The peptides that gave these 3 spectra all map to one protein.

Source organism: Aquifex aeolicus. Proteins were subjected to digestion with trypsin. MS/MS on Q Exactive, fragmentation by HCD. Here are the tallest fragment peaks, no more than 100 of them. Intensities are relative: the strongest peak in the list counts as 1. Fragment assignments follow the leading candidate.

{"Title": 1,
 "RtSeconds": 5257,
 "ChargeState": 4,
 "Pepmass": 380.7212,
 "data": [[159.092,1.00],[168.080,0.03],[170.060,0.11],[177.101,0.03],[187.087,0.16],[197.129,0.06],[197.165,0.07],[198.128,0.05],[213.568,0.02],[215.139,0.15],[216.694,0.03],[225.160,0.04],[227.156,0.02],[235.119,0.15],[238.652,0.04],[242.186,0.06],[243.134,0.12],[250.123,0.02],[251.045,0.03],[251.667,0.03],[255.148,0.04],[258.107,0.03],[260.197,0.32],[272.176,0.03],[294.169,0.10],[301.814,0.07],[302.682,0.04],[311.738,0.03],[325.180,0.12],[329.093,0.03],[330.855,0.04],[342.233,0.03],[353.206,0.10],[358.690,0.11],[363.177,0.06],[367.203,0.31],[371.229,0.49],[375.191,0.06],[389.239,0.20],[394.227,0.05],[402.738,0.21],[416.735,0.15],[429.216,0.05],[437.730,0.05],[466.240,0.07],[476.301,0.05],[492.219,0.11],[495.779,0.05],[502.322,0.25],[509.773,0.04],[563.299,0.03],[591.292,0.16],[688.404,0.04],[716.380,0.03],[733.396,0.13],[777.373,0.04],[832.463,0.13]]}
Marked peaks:
260.197 y2
389.239 y3
502.322 y4
251.667 y4(2+)
688.404 y5
242.186 b2
476.301 b4
238.652 b4(2+)
302.682 b5(2+)
733.396 b6
367.203 b6(2+)
832.463 b7
416.735 b7(2+)
509.773 b8(2+)
371.229 y3-18
225.160 b2-17
294.169 b5-17(2+)
716.380 b6-17
358.690 b6-17(2+)
215.139 int(LE-28)
235.119 int(PH)
243.134 int(LE)
258.107 int(QE)
363.177 int(PHQ)
492.219 int(PHQE)
591.292 int(PHQEV)
159.092 immonium W
Suggested sequence: KLPHQEVWLELK
Confidence: 0.99
Competing matches: none in contention

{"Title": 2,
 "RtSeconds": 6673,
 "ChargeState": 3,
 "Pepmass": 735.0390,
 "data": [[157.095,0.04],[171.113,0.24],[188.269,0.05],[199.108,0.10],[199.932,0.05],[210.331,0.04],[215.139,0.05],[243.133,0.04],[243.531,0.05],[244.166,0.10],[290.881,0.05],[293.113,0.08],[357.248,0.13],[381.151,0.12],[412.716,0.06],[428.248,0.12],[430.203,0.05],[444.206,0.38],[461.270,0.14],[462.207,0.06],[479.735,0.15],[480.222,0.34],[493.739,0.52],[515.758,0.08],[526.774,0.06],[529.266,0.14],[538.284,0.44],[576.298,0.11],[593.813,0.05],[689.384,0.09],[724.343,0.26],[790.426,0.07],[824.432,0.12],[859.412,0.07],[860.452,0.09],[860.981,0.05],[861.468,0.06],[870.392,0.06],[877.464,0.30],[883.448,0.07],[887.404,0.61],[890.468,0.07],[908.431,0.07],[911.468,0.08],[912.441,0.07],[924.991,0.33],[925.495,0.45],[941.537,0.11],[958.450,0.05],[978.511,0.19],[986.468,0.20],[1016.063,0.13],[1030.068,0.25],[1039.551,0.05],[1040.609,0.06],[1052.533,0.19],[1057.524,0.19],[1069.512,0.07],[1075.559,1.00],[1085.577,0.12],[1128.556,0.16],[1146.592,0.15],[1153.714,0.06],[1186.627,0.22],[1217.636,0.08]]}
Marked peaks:
461.270 y4
576.298 y5
689.384 y6
790.426 y7
877.464 y8
978.511 y9
1075.559 y10
538.284 y10(2+)
1146.592 y11
1217.636 y12
381.151 b3
480.222 b4
724.343 b6
887.404 b7
444.206 b7(2+)
986.468 b8
493.739 b8(2+)
1057.524 b9
529.266 b9(2+)
1128.556 b10
462.207 b4-18
870.392 b7-17
859.412 a7
171.113 int(VA)
199.108 int(PT)
215.139 int(TI)
Suggested sequence: EHNVPFYVAAPTSTIDSNIK
Confidence: 0.98
Competing matches: none in contention

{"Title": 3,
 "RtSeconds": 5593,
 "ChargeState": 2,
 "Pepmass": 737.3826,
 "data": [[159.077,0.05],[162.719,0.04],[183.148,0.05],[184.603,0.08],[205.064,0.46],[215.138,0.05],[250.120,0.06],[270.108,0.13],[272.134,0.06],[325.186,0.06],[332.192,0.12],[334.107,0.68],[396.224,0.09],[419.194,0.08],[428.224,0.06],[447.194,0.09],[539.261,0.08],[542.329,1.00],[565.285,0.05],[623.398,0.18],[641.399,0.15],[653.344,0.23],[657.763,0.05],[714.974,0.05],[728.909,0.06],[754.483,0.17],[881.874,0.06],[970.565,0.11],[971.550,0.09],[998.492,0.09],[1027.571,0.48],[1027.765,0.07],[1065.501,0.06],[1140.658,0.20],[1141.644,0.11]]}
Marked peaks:
332.192 y3
542.329 y5
641.399 y6
754.483 y7
970.565 y9
1027.571 y10
1140.658 y11
205.064 b2
334.107 b3
447.194 b4
270.108 b3-64
419.194 a4
325.186 int(PLN)
396.224 int(PLNA)
Suggested sequence: M(+15.99)GEIGSEIVPLNAK
Confidence: 0.99
Competing matches: none in contention

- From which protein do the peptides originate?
  Methylthioribose-1-phosphate isomerase (mtnA, O67879).

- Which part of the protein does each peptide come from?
  KLPHQEVWLELK (150-161), MGEIGSEIVPLNAK (252-265), EHNVPFYVAAPTSTIDSNIK (373-392).

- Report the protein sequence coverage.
  Coverage = 46/456 residues = 10%.